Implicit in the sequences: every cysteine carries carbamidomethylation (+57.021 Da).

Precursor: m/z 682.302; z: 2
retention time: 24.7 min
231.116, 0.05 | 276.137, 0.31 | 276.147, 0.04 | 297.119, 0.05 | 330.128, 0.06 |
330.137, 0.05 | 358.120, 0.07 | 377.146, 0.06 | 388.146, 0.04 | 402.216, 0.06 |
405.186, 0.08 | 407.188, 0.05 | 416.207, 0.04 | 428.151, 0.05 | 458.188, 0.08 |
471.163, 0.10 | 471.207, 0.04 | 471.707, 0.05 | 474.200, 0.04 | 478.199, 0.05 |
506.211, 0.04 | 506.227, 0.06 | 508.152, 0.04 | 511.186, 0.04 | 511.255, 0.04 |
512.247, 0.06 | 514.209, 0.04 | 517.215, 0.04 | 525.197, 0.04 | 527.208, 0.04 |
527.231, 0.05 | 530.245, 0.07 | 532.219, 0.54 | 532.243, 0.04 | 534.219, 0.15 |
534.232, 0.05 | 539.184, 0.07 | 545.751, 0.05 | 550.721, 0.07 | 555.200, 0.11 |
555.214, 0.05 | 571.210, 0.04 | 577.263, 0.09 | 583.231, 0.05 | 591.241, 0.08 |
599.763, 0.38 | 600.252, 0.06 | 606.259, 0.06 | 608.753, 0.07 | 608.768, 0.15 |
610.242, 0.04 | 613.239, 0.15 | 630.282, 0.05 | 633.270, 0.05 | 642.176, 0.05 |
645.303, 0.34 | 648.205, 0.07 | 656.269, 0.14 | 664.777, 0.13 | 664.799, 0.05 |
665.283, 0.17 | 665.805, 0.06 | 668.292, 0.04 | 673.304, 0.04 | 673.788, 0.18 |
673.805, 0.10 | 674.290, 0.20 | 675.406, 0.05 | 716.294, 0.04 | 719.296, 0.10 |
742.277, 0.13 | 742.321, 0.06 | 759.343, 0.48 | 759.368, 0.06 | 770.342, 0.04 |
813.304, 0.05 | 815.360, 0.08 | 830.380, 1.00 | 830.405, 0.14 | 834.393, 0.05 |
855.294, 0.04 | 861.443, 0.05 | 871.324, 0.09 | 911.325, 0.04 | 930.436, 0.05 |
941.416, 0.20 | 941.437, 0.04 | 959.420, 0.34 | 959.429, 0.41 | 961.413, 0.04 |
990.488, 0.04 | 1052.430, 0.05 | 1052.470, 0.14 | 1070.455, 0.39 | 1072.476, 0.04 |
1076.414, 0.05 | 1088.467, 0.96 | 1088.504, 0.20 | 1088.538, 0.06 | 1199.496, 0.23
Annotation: 276.137 b2, 330.128 int(EEA), 388.146 b3-NH3, 407.188 y7-NH3++, 458.188 int(QEEA), 471.163 int(NIY[Phospho]), 471.207 y8-H2O++, 471.707 y8-NH3++, 506.227 a4, 514.209 y4-H2O, 532.219 y4, 534.219 b4, 599.763 y10-H2O++, 600.252 y10-NH3++, 608.768 y10++, 645.303 y5, 673.304 p-H2O++, 673.788 p-NH3++, 674.290 p-NH3++ isotope, 719.296 b6, 742.321 y6-NH3, 759.343 y6, 815.360 b7-NH3, 830.380 y7, 941.416 y8-H2O, 959.420 y8, 1070.455 y9-H2O, 1088.467 y9, 1199.496 b10-H2O
Call: FQEEANIY[Phospho]AAK (50%); alternatively FQEEANLY[Phospho]AAK (50%)
I/L variants: identical fragment masses.

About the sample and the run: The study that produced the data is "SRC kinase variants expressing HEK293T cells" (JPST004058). The sample was taken from Homo sapiens. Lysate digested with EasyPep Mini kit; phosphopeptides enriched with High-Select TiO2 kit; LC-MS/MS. The proteins were cleaved with trypsin.